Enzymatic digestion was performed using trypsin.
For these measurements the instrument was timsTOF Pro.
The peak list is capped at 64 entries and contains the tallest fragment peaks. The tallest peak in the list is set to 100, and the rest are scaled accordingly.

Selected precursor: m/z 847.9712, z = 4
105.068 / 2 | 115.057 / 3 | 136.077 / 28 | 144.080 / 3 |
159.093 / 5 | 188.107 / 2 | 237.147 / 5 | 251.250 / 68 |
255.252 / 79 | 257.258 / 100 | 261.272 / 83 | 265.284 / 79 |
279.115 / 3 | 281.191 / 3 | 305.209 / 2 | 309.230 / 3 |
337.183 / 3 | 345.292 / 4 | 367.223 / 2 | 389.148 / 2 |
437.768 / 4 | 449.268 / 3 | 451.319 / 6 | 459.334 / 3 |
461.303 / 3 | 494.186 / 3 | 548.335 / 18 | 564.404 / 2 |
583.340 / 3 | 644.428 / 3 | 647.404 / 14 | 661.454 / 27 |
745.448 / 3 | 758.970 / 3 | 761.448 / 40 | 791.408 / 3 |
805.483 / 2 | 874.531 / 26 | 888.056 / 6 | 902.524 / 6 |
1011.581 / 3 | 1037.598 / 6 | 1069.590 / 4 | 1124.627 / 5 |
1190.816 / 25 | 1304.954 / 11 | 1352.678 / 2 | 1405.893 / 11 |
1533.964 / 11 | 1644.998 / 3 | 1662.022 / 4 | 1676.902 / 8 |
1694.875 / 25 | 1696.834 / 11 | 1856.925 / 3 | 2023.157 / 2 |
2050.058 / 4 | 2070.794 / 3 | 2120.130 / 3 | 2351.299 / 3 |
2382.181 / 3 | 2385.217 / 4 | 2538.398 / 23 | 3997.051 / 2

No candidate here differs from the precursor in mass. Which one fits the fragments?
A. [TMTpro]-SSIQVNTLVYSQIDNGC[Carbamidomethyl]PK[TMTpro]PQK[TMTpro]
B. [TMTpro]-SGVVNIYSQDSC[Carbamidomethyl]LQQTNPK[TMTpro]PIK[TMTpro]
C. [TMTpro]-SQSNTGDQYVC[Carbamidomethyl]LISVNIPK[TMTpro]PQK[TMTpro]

[TMTpro]-SGVVNIYSQDSC[Carbamidomethyl]LQQTNPK[TMTpro]PIK[TMTpro], listed as B. Number of matched b and y ions: 1 for A, 16 for B and 1 for C.

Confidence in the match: 99%
Fragment annotation: 451.319: y1, 564.404: y2, 661.454: y3, 1190.816: y5, 1405.893: y7, 1533.964: y8, 1662.022: y9, 888.056: y10++, 1011.581: y12++, 449.268: b2, 548.335: b3, 647.404: b4, 761.448: b5, 874.531: b6, 1037.598: b7, 1124.627: b8, 644.428: y3-NH3, 758.970: y8-NH3++, 1644.998: y9-NH3, 494.186: internal YSQD, 745.448: internal TNPK[TMTpro], 136.077: imm Y